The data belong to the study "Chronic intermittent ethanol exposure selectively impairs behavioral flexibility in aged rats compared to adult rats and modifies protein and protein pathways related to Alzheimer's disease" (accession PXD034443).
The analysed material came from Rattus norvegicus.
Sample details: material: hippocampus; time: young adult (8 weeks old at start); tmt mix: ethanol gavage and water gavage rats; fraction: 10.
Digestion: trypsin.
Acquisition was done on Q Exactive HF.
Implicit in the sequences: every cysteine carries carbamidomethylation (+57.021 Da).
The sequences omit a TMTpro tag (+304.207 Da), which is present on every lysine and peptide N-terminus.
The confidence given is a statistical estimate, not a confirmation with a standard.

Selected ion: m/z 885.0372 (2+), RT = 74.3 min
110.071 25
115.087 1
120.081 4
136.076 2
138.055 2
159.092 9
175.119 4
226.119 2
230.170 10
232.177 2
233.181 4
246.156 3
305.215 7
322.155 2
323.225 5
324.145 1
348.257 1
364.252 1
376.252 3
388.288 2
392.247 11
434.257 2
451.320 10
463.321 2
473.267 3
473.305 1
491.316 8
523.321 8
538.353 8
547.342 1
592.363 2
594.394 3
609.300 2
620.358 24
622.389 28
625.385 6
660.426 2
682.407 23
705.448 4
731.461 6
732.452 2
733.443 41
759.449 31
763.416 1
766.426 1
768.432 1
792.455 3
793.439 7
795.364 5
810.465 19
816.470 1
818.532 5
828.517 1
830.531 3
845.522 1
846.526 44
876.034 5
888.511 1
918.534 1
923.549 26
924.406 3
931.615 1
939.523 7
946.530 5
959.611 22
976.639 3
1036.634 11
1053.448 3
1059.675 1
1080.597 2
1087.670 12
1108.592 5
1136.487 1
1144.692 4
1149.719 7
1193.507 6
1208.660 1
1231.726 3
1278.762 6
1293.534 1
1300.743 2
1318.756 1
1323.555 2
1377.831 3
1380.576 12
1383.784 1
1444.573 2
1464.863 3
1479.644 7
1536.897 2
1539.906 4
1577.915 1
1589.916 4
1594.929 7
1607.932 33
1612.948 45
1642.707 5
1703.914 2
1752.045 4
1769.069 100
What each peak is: 1769.069 is precursor, 846.526 is b5, 733.443 is b4, 923.549 is y6, 620.358 is b3, 682.407 is y4, 959.611 is b6, 810.465 is y5, 1087.670 is b7, 1036.634 is y7, 392.247 is b1, 451.320 is y1, 538.353 is y2, 491.316 is b2, 793.439 is y5-NH3, 305.215 is intact tag, 1149.719 is y8, 625.385 is y3, 1278.762 is y9, 876.034 is precursor-H2O++, 818.532 is a5, 705.448 is a4, 1144.692 is b8, 1377.831 is y10, 1231.726 is b9, 792.455 is y5-H2O, 592.363 is a3, 463.321 is a2, 1300.743 is b10-H2O, 473.305 is b2-H2O, 1318.756 is b10, 1059.675 is a7, 364.252 is a1, 828.517 is b5-H2O, 931.615 is a6
Peptide call: SVELIIQGSSK
Confidence in the match: confident, 99%
Runners-up: none close
Chemical formula: C66[13C]14H139N15[15N]4O24 | Monoisotopic mass: 1768.0591 Da | Mass error: +0.4 ppm | Bond coverage: 10 of 10 | Species: Rattus norvegicus | Measured neutral mass: 1768.060 Da | Residues the ladder does not order: none
Probable second peptide in the scan: AFVHWYVGEGM[+15.9949]EEGEFSEAR [z=3] - 175.119 is y1, 246.156 is y2, 523.321 is b2, 609.300 is y5, 622.389 is b3, 759.449 is b4, 795.364 is y7, 924.406 is y8, 1053.448 is y9, 1108.592 is b6